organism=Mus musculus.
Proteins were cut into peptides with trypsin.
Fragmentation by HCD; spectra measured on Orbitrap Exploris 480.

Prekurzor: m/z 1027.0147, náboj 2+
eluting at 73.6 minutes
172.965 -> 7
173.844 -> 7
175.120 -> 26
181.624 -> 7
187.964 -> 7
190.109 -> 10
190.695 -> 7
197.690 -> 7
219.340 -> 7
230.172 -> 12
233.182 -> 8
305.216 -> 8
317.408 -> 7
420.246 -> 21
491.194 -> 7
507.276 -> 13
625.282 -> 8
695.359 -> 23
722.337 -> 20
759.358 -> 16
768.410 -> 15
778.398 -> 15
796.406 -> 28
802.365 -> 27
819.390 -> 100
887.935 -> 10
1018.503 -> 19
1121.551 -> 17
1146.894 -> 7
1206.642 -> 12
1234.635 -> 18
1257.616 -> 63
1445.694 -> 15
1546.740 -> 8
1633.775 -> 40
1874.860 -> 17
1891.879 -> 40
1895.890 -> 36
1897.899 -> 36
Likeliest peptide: (tmtpro)-DSTSTPNNLPPSMMTR (99%)
Modified residues: a TMTpro tag on the N-terminus | Calculated mass: 2051.9941 Da | Precursor mass error: +10.1 ppm | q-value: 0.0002 | Organism: Mus musculus
Labelled peaks: 175.12 is y1, 305.22 is whole tag, 420.25 is b1, 507.28 is b2, 625.28 is y5, 695.36 is b4, 722.34 is y6, 768.41 is a5, 778.40 is b5-18, 796.41 is b5, 802.37 is y7-17, 819.39 is y7, 1018.50 is p-17^2+, 1121.55 is b8, 1206.64 is a9, 1234.64 is b9, 1257.62 is y11, 1445.69 is y13, 1546.74 is y14, 1633.78 is y15